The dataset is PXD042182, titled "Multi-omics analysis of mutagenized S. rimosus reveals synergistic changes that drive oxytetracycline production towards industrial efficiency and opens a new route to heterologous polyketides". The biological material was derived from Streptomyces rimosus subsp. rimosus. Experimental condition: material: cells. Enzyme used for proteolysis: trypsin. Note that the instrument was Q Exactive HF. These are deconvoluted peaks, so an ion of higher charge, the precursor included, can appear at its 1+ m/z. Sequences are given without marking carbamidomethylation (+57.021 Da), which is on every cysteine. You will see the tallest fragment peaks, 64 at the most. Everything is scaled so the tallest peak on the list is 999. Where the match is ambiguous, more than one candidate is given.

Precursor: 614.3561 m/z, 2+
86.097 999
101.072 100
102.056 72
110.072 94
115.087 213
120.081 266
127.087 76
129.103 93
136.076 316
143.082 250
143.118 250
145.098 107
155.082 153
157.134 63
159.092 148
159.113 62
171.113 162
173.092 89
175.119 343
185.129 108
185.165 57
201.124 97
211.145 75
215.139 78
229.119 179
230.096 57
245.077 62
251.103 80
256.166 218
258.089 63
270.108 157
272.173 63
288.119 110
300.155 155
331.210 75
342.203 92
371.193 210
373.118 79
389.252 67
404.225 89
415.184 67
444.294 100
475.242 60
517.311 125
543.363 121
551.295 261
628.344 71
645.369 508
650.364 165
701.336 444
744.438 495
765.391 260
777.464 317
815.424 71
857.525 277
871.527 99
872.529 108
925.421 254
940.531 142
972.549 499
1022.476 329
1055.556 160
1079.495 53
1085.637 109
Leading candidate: AALDLVQQTLR
Assignment confidence: 0.99
Modified residues: none; Chemical formula: C53H94N16O17; Precursor error: -0.5 ppm; Bonds covered: 8 of 10; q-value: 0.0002
Assigned peaks:
- y1, 175.119
- y3, 389.252
- y4, 517.311
- y5, 645.369
- y6, 744.438
- y7, 857.525
- y8, 972.549
- y9, 1085.637
- b2, 143.082
- b3, 256.166
- b4, 371.193
- y5-NH3, 628.344
- a2, 115.087
- int ALD, 300.155
- int LDL, 342.203
- immonium L/I, 86.097
- immonium Q, 101.072